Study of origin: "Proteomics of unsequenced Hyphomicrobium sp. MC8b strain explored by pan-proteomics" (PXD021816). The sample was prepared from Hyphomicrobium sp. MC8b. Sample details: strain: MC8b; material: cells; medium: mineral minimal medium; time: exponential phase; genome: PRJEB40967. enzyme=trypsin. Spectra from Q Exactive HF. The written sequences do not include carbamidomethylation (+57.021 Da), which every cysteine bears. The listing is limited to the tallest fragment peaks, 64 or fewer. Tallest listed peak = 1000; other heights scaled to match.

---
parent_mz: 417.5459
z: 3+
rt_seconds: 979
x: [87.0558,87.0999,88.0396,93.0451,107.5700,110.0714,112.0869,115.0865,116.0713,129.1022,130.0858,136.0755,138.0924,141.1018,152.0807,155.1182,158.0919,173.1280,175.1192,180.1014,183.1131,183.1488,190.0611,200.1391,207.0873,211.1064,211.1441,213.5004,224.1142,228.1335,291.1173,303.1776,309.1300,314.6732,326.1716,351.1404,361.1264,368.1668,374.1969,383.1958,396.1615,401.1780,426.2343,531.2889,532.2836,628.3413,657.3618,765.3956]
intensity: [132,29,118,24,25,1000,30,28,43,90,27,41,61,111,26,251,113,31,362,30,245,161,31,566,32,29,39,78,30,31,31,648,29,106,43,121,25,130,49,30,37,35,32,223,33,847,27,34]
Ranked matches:
#1 NLSGNHPLDGAR (confidence 99%)
PTMs: none | Monoisotopic mass: 1249.6163 Da | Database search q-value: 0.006 | Measured neutral mass: 1249.616 Da | Stretches of unproven order: N1-L2, S3-N5, L8-D9, G10-A11
Fragment ions: 87.0558: a1; 88.0396: immonium D; 110.0714: immonium H; 112.0869: immonium R-NH3; 158.0919: y1-NH3; 175.1192: y1; 183.1488: PL-CO internal; 200.1391: a2; 211.1064: b2-NH3; 211.1441: PL internal; 228.1335: b2; 303.1776: y3; 309.1300: GNH internal; 314.6732: y6^2; 326.1716: PLD internal; 374.1969: y7-H2O^2; 383.1958: PLDG internal; 396.1615: SGNH internal; 401.1780: y4-NH3; 531.2889: y5; 628.3413: y6; 765.3956: y7